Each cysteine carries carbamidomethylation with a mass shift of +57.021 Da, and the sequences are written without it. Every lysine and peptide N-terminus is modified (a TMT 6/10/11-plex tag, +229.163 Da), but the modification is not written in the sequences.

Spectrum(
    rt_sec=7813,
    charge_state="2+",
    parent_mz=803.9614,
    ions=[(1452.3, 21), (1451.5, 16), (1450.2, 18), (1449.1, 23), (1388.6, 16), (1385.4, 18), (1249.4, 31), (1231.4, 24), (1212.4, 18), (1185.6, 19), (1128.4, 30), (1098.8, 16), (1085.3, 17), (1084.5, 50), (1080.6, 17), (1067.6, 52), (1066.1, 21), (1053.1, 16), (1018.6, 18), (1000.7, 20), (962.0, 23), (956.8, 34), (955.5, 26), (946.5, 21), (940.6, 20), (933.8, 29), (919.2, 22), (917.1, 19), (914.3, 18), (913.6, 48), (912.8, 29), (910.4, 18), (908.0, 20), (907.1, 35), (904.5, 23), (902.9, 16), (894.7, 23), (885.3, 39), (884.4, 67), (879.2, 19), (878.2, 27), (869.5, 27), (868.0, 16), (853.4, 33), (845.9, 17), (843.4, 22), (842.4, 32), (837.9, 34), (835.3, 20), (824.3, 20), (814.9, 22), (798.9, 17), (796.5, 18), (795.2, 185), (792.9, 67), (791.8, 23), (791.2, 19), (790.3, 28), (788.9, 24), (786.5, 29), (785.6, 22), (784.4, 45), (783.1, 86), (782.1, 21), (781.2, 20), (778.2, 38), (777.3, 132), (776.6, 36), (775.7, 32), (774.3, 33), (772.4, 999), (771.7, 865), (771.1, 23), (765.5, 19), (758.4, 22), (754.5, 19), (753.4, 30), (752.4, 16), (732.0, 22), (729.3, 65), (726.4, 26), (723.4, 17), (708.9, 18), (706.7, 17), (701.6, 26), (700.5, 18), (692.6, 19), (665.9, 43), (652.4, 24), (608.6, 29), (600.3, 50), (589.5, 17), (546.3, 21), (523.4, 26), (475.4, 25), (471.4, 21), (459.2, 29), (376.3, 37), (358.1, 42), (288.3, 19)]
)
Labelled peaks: 376.3 y1, 471.4 b2, 523.4 y2, 600.3 b3, 652.4 y3, 729.3 b4, 795.2 precursor-H2O++, 842.4 b5, 843.4 b5 isotope, 955.5 b6, 1067.6 b7-NH3
Match: QLEEILEM[+15.9949]K
Confidence: 0.90
Chemical formula: C65[13C]8H125N13[15N]2O22S | Bonds covered: 7 of 8 | Measured neutral mass: 1605.908 Da | Residues the ladder does not order: Q1-L2

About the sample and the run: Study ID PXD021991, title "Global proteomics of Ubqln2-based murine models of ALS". Species listed for the study: Homo sapiens and Mus musculus. Experimental condition: material: hippocampus; tmt channels: Ubqln2 knockout and wild type littermates mixed; method: TMT10-plex SPS-MS3, Orbitrap Fusion; fraction: 6. Digest: trypsin. Note that fragmentation was by CID. Low-resolution MS/MS; allow 0.5 m/z on fragment masses.